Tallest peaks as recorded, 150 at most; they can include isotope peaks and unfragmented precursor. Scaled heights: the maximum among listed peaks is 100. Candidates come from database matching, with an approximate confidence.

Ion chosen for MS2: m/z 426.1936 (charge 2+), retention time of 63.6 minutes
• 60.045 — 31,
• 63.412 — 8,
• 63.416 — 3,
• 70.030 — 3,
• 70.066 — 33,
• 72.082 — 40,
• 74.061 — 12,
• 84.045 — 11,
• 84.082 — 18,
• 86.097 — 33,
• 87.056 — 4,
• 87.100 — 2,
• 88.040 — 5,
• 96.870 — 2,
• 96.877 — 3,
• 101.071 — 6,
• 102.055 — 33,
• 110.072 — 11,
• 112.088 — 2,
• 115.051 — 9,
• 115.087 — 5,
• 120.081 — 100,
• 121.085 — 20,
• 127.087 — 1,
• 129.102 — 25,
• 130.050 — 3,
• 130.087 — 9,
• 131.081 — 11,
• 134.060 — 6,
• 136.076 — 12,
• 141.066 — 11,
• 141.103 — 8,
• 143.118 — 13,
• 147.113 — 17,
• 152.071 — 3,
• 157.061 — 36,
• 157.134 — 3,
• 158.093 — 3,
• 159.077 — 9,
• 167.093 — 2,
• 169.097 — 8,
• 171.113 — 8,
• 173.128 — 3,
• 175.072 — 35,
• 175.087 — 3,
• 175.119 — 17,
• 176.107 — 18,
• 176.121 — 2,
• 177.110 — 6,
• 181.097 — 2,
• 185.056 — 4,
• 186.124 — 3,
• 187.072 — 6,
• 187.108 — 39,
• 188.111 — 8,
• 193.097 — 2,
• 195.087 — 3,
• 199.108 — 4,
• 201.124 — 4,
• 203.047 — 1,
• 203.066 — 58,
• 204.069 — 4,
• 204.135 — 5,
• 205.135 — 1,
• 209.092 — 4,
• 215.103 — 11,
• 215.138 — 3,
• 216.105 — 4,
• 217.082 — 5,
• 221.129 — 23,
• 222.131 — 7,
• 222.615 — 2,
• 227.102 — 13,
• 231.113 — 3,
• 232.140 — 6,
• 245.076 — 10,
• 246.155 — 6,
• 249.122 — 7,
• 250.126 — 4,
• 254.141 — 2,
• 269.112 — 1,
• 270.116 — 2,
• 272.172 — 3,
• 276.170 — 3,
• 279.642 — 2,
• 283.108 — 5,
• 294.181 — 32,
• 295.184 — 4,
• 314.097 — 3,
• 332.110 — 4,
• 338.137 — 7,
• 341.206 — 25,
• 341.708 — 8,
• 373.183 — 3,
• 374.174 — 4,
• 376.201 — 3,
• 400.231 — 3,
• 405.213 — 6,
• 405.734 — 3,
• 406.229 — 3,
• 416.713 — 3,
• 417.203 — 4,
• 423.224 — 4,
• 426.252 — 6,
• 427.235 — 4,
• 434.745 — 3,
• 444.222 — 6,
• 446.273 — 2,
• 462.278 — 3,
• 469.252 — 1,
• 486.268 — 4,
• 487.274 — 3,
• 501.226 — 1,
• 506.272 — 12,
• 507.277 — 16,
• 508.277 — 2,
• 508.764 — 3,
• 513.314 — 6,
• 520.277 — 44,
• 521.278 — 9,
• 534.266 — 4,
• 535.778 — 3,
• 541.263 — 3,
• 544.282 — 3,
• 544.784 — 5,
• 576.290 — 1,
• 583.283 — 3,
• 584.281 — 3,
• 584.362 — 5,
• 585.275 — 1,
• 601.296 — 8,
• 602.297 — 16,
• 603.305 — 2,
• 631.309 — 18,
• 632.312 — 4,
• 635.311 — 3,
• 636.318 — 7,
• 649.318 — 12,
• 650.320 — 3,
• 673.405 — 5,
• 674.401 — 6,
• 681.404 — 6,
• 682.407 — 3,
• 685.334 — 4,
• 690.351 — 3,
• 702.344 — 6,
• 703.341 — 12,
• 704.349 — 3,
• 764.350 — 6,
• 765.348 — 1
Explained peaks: y1 (147.113), y2 (294.181), y3 (423.224), y4 (520.277), y5 (649.318), y6 (764.350), b2 (203.066), b3 (332.110), y1-H2O (129.102), y1-NH3 (130.087), y2-H2O (276.170), y3-H2O (405.213), y5-H2O (631.309), b2-H2O (185.056), b3-H2O (314.097), a1 (60.045), a2 (175.072), internal PEF (374.174), imm(P) (70.066), imm(E-H2O) (84.045), imm(K-NH3) (84.082), imm(D) (88.040), imm(E) (102.055), imm(F) (120.081), imm(F) isotope (121.085), b2 isotope (204.069), y2 isotope (295.184), y4 isotope (521.278), y5-H2O isotope (632.312), y5 isotope (650.320), y6 isotope (765.348)
Rank 1: SDEPEFK 99%
Monoisotopic mass: 850.3709 Da
Precursor mass error: +2.1 ppm
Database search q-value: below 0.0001
Neutral mass: 850.373 Da

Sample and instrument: Conditions of this sample: organism: Synechococcus; treatment: cyanophage infection. Digestion protease: trypsin. Instrument = Q Exactive; fragmentation = HCD.